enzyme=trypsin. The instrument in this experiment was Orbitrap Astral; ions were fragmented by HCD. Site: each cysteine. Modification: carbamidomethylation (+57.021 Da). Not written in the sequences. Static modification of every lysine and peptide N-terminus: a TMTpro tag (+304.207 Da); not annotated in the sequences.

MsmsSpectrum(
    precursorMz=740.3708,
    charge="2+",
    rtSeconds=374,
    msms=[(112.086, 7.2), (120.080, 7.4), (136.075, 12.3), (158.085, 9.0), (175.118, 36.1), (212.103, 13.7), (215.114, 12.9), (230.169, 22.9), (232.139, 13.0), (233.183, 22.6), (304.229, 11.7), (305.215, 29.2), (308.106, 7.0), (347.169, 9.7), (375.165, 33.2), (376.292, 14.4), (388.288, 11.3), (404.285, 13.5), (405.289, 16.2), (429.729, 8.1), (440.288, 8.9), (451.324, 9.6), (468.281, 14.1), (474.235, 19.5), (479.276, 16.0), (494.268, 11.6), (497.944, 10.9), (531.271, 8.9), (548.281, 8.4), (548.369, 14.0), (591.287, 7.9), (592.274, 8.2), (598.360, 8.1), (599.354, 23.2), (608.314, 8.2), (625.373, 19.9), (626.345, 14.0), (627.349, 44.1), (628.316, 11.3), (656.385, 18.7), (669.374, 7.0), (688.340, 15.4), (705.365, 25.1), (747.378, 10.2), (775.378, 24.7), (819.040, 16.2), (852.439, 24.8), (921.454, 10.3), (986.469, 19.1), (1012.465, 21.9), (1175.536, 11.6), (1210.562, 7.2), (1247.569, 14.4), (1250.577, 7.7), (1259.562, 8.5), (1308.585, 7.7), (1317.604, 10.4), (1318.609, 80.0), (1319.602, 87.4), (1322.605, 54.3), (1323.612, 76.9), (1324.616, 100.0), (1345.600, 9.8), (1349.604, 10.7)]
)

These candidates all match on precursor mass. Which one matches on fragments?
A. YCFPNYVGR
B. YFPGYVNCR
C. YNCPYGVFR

Option A, YCFPNYVGR.

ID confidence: 0.99
What each peak is: Imm-R-NH3 at 112.09, Imm-F at 120.08, Imm-Y at 136.08, y1 at 175.12, y2-NH3 at 215.11, y2 at 232.14, cleaved tag at 305.22, int PNY at 375.17, a1 at 440.29, b1 at 468.28, int PNYV at 474.24, y4 at 494.27, y5-NH3 at 591.29, y5 at 608.31, b2 at 628.32, y6-NH3 at 688.34, y6 at 705.37, a3 at 747.38, b3 at 775.38, y7 at 852.44, b5 at 986.47, y8 at 1012.47